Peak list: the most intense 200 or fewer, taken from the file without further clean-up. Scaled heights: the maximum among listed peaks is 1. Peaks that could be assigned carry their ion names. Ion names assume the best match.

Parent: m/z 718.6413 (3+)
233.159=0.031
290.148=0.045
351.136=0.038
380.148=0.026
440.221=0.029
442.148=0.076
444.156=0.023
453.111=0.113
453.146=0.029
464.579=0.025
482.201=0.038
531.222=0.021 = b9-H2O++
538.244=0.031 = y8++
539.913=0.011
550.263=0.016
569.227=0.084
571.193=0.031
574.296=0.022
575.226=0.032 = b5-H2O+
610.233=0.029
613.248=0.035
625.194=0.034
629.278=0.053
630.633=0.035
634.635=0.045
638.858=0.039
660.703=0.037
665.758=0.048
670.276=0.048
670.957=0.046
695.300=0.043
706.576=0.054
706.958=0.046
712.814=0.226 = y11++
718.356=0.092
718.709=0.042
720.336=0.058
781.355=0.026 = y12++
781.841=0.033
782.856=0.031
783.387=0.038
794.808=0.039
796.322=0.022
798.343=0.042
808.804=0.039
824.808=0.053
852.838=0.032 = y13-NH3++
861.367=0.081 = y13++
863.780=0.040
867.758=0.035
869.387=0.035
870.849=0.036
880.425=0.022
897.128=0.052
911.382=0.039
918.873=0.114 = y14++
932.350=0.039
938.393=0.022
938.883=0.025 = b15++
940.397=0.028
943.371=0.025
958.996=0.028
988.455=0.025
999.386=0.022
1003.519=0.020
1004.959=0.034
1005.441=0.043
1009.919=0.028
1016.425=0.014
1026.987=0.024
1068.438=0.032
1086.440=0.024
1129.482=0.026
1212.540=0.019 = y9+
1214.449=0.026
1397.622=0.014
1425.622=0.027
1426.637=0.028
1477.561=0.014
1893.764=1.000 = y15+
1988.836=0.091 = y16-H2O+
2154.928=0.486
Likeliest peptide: FIGN(deam)C(cam)HPDHLHC(cam)C(cam)INMK
Confidence: 98%
Mods: deamidation on N4, carbamidomethylation on C5, carbamidomethylation on C12 and carbamidomethylation on C13
Formula: C90H136N28O26S4
Intensity explained: 36%
Bonds covered: 8 of 16
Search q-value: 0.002
From protein: Beta-defensin 11 (Defb11, Q8R2I7)
Residues: 55-71
Observed mass: 2152.902 Da

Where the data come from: This sample is of Mus musculus origin. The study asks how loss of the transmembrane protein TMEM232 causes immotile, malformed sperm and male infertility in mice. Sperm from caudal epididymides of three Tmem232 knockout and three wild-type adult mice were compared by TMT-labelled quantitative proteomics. Conditions of this sample: material: sperm from caudal epididymis; time: 8 weeks old; multiplexed genotypes: Tmem232 knockout and wild type. Digestion of the proteins employed trypsin. Spectra from timsTOF Pro. The peak lists were processed by MaxQuant, which moves fragments of known charge to their 1+ m/z.